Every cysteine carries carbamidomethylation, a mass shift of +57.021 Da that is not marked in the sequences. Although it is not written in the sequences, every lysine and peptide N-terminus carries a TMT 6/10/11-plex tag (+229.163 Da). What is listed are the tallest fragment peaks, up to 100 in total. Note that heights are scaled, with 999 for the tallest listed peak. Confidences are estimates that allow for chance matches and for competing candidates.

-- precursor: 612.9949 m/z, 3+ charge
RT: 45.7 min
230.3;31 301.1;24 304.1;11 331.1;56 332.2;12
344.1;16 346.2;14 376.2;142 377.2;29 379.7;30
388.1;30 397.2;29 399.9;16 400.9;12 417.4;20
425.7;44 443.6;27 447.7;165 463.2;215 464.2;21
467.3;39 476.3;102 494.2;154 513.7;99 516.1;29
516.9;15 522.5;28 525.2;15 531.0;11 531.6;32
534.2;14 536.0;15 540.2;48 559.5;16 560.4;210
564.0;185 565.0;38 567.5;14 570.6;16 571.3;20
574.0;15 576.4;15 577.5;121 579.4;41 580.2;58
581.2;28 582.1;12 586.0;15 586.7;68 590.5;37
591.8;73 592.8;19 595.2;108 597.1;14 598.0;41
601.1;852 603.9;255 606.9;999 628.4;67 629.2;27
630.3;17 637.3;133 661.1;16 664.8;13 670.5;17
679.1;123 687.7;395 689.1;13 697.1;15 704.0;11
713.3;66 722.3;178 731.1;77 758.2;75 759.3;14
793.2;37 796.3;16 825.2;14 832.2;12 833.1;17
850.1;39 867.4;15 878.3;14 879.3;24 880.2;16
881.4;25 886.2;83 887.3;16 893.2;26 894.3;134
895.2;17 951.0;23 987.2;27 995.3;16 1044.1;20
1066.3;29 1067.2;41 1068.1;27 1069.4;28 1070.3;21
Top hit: ASQLEQTGNDTSK
ID confidence: secure
Modified residues: only the fixed ones; Calculated monoisotopic mass: 1835.9631 Da; Mass error: -0.1 ppm; Explained intensity: 63%; Bond coverage: 11 of 12; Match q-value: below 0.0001; Protein: Nesprin-1 (Syne1, Q6ZWR6); Position in protein: 5164-5176; Protein's organism: Mus musculus; Stretches of unproven order: L4-E5
Fragment assignments:
ion	m/z
b1+	301.1
y1+	376.2
y1+ isotope	377.2
b2+	388.1
y6++	425.7
b6++	443.6
y2+	463.2
y2+ isotope	464.2
y7++	476.3
b7++	494.2
b8-H2O++	513.7
b3+	516.1
b8++	522.5
y8++	540.2
y3+	564.0
y3+ isotope	565.0
a4+	601.1
prec-H2O+++	606.9
b10++	637.3
y4+	679.1
b11++	687.7
b12-H2O++	722.3
b12++	731.1
b5+	758.2
b5+ isotope	759.3
y5+	793.2
y6+	850.1
b6+	886.2
b6+ isotope	887.3
b7+	987.2

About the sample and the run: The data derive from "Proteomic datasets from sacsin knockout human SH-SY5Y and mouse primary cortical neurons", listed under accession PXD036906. Organism of origin: Mus musculus. Proteins were cut into peptides with trypsin. Peptides were fragmented with CID. The fragment scans are low resolution (about ±0.5 m/z).